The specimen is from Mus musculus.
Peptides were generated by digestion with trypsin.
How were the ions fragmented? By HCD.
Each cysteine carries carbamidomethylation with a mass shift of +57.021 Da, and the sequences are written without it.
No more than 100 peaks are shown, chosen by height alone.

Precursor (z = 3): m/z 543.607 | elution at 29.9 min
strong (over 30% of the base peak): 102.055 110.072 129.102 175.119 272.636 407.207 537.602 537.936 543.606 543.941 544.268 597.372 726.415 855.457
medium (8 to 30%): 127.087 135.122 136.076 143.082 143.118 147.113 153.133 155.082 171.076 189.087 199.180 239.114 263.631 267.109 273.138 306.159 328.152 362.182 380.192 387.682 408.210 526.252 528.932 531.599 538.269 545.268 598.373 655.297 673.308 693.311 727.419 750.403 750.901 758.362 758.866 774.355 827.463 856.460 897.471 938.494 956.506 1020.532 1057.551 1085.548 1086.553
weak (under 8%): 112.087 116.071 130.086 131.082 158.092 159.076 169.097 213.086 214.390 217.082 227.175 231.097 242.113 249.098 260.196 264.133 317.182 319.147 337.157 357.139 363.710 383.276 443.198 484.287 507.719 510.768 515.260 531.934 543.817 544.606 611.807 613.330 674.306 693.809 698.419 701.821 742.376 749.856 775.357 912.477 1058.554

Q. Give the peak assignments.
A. 102.055 immonium E | 110.072 immonium H | 112.087 immonium R-NH3 | 158.092 y1-NH3 | 175.119 y1 | 199.180 a2 | 213.086 internal ET-H2O | 227.175 b2 | 231.097 internal ET | 239.114 internal HT | 249.098 internal EH-H2O | 263.631 y4-H2O(2+) | 264.133 y4-H2O(2+) isotope | 267.109 internal EH | 272.636 y4(2+) | 273.138 y4(2+) isotope | 306.159 y2 | 328.152 y5-H2O(2+) | 337.157 y5(2+) | 363.710 b6(2+) | 383.276 b3 | 387.682 y6(2+) | 407.207 y3 | 408.210 y3 isotope | 443.198 y7-H2O(2+) | 484.287 internal LRVD | 507.719 y8-H2O(2+) | 526.252 y4-H2O | 537.602 parent-H2O(3+) | 537.936 parent-H2O(3+) isotope | 538.269 parent-H2O(3+) 2nd isotope | 543.606 parent(3+) | 543.941 parent(3+) isotope | 597.372 b5 | 598.373 b5 isotope | 611.807 b10(2+) | 655.297 y5-H2O | 673.308 y5 | 674.306 y5 isotope | 693.311 y11-NH3(2+) | 693.809 y11-NH3(2+) isotope | 698.419 a6 | 701.821 y11(2+) | 726.415 b6 | 727.419 b6 isotope | 749.856 y12-NH3(2+) | 758.362 y12(2+) | 758.866 y12(2+) isotope | 774.355 y6 | 775.357 y6 isotope | 827.463 a7 | 855.457 b7 | 856.460 b7 isotope | 938.494 b8-H2O | 956.506 b8 | 1057.551 a9 | 1058.554 a9 isotope | 1085.548 b9 | 1086.553 b9 isotope

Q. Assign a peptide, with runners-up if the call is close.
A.
1. ILRVDEETEHTMR: confident, 99%